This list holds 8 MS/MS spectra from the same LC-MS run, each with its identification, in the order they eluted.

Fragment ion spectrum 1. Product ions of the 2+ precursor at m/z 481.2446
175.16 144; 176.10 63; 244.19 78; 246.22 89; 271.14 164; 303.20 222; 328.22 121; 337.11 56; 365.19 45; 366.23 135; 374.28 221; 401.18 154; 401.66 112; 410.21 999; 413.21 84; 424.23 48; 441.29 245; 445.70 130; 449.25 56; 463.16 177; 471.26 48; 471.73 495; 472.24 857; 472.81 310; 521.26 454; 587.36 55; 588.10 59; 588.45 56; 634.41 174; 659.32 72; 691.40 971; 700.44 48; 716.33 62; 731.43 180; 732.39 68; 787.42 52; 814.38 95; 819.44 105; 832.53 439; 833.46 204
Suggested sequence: AAQGIM(ox)AGAR (secure)
Precursor error: -6.7 ppm
Protein match: Protein kinase domain-containing protein (AB1Y20_015708, A0AB34K279)
Residues: 297-306
What each peak is:
y1 175.16
y2 246.22
b3 271.14
y3 303.20
b4 328.22
y4 374.28
y8(2+) 410.21
b5-17 424.23
b5 441.29
y9(2+) 445.70
precursor-18(2+) 472.24
y5 521.26
b6 588.45
y6 634.41
b7 659.32
y7 691.40
b8 716.33
b9 787.42
y8 819.44

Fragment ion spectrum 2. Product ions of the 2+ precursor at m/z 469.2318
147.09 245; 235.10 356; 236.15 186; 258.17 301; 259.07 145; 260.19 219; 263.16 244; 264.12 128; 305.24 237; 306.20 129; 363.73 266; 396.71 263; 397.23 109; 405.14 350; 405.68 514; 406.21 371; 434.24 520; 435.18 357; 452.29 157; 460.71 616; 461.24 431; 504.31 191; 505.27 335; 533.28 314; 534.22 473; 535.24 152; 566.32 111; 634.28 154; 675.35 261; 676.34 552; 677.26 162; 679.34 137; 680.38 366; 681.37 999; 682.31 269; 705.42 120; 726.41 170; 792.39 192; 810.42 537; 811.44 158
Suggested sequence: GAEFVEASK (secure)
Precursor error: -6.6 ppm
Protein match: Glycolipid transfer protein domain-containing protein (AB1Y20_016855, A0AB34I9A9)
Residues: 26-34
What each peak is:
y1 147.09
b3 258.17
y3 305.24
y7(2+) 405.68
y4 434.24
precursor-18(2+) 460.71
b5 504.31
y5 533.28
y6 680.38
y7-17 792.39

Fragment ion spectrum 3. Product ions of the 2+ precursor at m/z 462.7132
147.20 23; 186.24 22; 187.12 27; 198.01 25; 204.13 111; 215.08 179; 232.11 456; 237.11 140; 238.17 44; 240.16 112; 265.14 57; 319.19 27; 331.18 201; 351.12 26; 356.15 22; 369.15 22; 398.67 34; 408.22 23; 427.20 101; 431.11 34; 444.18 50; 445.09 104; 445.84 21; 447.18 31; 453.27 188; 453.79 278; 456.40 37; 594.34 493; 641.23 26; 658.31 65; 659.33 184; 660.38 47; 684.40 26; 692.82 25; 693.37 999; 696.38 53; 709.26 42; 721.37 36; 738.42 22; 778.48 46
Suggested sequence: AC(cam)VEGGFGK (secure)
Precursor error: -5.7 ppm
Protein match: Chalcone isomerase domain-containing protein (AB1Y20_022350, A0AB34JJA0)
Residues: 81-89
What each peak is:
y1 147.20
y2-18 186.24
y2-17 187.12
y2 or a2 204.13
b2-17 215.08
b2 232.11
b3 331.18
y3 351.12
y4 408.22
y8(2+) 427.20
precursor-18(2+) 453.79
y6 594.34
y7 693.37
b7 721.37
b8 778.48

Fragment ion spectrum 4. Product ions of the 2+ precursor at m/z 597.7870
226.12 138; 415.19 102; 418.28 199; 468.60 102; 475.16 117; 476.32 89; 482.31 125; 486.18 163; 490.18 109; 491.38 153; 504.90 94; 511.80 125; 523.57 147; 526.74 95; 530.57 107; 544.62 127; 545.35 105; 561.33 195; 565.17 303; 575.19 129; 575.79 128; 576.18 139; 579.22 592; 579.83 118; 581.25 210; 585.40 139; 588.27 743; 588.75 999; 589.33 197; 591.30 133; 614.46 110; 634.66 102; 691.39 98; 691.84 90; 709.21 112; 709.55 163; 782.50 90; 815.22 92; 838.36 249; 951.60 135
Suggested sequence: AATLEQYNER (secure)
Precursor error: -6.9 ppm
Protein match: CRAL-TRIO domain-containing protein (AB1Y20_015702, A0AB34JZ80)
Residues: 405-414
What each peak is:
b3-18 226.12
y3 418.28
b5 486.18
y8(2+) 526.74
y4 581.25
precursor-18(2+) 588.75
b6 614.46
y5-18 691.39
y5 709.55
y6 838.36
y7 951.60

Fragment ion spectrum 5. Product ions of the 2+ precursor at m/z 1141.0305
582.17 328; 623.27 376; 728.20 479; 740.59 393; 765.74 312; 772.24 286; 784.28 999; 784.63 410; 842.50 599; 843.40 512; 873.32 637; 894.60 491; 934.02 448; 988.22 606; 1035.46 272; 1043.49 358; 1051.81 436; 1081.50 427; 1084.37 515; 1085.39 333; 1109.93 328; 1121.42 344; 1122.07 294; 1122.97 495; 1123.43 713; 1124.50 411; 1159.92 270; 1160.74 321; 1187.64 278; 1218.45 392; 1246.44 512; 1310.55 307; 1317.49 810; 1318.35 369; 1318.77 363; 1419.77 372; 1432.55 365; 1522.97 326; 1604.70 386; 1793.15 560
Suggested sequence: GASTASTTSSLASGNDNQGTLQGR (probable)
Precursor error: -5.0 ppm
Protein match: PH domain-containing protein (AB1Y20_007103, A0AB34J2G5)
Residues: 497-520
What each peak is:
y8 873.32
b12 1035.46
y12 1246.44
y13 1317.49
y13 13C 1318.35
y16 1604.70

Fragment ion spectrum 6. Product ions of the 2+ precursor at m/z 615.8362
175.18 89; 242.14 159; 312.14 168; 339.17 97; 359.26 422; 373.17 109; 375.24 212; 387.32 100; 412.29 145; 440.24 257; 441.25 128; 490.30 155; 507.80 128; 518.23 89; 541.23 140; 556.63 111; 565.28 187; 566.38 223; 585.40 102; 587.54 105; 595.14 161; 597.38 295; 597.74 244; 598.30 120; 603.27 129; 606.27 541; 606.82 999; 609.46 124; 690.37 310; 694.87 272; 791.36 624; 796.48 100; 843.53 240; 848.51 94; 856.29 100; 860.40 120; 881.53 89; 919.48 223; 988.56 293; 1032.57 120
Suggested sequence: TPLQTSIDLSR (secure)
Precursor error: -3.0 ppm
Protein match: Selenocysteine-specific elongation factor (AB1Y20_019479, A0AB34JVZ7)
Residues: 649-659
What each peak is:
y1 175.18
b3 312.14
y3 375.24
a4 412.29
b4 440.24
y4 490.30
b5 541.23
y10(2+) 565.28
y5 603.27
precursor-18(2+) 606.82
y6 690.37
y7 791.36
b8 856.29
y8 919.48
y9 1032.57

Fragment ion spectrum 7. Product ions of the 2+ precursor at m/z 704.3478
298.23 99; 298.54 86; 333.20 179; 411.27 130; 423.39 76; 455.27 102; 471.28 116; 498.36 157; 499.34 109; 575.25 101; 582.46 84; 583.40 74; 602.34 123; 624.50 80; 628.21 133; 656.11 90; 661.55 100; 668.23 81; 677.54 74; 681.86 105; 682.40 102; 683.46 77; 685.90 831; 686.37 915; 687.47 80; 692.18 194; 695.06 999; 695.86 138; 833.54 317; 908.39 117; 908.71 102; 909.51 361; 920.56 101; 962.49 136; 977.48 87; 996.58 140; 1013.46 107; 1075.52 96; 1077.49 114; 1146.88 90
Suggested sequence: TC(cam)ALEC(cam)AATLGIK (probable)
Precursor error: -6.2 ppm
Protein match: Amidophosphoribosyltransferase (AB1Y20_022375, A0AB34JIM6)
Residues: 361-373
What each peak is:
b3 333.20
b5 575.25
y6 602.34
precursor-18(2+) 695.06
y8 833.54
y9 962.49
y10 1075.52

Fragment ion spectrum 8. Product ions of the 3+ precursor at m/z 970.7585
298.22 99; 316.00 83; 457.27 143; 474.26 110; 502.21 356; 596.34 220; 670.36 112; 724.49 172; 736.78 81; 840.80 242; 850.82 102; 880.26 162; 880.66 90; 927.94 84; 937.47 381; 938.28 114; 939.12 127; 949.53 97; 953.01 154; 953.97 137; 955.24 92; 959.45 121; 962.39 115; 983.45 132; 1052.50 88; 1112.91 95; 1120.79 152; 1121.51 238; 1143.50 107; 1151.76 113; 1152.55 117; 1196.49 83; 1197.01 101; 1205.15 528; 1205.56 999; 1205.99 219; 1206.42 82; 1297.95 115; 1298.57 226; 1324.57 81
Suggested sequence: DTVWPAPAVTITADSQNC(cam)DGSQC(cam)FNR (probable)
Precursor error: -5.9 ppm
Protein match: Formamidase (AB1Y20_003562, A0AB34J484)
Residues: 82-107
What each peak is:
b3-18 298.22
b3 316.00
a4 474.26
b4 502.21
y4 596.34
b6 670.36
y5 724.49
y12(2+) 736.78
y15(2+) 880.26
y16-18(2+) 927.94
y8 983.45
y9 1143.50
b11 1151.76
y22(2+) 1205.15
y23(2+) 1298.57

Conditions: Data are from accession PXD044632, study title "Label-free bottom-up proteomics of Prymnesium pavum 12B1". Sample source (organism): Prymnesium parvum. Conditions of this sample: strain: 12B1; material: lyophilized cell pellet; extract: tryptic peptides (urea/SDS lysate). Digestion protease: trypsin. Instrument and fragmentation method: Orbitrap Fusion, CID. MS2 resolution: low (0.5 m/z tolerance).